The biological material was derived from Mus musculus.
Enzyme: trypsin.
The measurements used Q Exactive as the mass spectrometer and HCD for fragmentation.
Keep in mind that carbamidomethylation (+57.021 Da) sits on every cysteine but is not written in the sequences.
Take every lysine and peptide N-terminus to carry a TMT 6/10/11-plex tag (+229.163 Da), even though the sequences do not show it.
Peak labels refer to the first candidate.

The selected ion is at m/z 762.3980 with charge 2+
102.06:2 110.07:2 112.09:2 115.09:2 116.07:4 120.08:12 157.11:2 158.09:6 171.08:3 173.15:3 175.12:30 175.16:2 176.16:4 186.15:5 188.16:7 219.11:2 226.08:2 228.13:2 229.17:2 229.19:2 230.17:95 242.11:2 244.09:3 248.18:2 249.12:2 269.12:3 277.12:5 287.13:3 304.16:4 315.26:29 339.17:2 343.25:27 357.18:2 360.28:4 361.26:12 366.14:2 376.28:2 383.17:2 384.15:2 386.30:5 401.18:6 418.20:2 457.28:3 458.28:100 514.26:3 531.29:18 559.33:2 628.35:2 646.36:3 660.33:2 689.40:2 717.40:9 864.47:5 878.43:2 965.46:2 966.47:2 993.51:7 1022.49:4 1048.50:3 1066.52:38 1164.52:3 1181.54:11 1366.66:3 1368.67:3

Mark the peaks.
  175.12 y1
  304.16 y2
  418.20 y3
  531.29 y4
  660.33 y5
  878.43 y7
  1066.52 y9
  1181.54 y10
  343.25 b1
  458.28 b2
  559.33 b3
  646.36 b4
  717.40 b5
  864.47 b6
  993.51 b7
  157.11 y1-H2O
  158.09 y1-NH3
  287.13 y2-NH3
  401.18 y3-NH3
  514.26 y4-NH3
  1048.50 y9-H2O
  1164.52 y10-NH3
  628.35 b4-H2O
  315.26 a1
  689.40 a5
  219.11 internal AF
  226.08 internal NE-H2O
  228.13 internal LN
  244.09 internal NE
  249.12 internal FE-CO
  277.12 internal FE
  339.17 internal ELN-H2O
  357.18 internal ELN
  102.06 E immonium
  112.09 R-NH3 immonium
  120.08 F immonium
  230.17 tag ion

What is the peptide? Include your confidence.
* IN(deam)TSAFELNER - 99%